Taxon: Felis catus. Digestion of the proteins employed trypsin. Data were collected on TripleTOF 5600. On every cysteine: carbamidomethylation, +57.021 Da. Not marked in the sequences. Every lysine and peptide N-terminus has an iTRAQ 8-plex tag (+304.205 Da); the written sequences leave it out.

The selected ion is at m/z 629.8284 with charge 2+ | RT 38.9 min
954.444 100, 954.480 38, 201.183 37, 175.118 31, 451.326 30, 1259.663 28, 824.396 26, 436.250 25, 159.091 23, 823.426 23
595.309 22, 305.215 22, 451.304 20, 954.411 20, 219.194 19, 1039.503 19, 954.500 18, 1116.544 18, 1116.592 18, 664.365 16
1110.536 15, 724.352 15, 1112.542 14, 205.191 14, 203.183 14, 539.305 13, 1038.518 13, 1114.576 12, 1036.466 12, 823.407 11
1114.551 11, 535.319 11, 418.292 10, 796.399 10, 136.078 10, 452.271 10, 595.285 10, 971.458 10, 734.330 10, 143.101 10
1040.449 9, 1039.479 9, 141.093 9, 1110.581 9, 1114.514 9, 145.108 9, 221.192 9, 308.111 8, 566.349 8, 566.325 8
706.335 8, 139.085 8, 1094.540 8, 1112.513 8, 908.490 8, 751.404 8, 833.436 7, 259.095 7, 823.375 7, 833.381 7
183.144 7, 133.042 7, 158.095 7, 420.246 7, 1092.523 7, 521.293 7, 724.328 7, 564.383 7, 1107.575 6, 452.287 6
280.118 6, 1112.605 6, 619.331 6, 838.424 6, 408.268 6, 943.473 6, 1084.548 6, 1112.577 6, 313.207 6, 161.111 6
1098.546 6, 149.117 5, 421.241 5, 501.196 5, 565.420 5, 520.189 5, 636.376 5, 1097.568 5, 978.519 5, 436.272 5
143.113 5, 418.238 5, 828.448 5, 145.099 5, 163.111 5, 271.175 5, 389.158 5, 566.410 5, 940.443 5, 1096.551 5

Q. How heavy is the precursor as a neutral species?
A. M = (m/z − 1.00728) × 2 = 1257.642 Da.

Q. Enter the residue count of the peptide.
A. Residue count: 7.

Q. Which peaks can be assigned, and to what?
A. [(175.118, "y1"), (595.309, "y4"), (724.352, "y5"), (823.407, "y6"), (436.250, "b1"), (535.319, "b2"), (664.365, "b3"), (824.396, "b4"), (971.458, "b5"), (1084.548, "b6"), (158.095, "y1-NH3"), (271.175, "y2-NH3"), (418.238, "y3-NH3"), (706.335, "y5-H2O"), (636.376, "a3"), (796.399, "a4"), (133.042, "immonium C(cam)")]

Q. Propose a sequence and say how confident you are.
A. {"MVECFLR": "99%"}

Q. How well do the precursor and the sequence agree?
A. The calculated m/z comes out at 629.8331, for an error of -7.5 ppm.

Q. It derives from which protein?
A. RNA helicase (DNAI3, A0ABI7X8E1), residues 110 to 116.

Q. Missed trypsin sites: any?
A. None.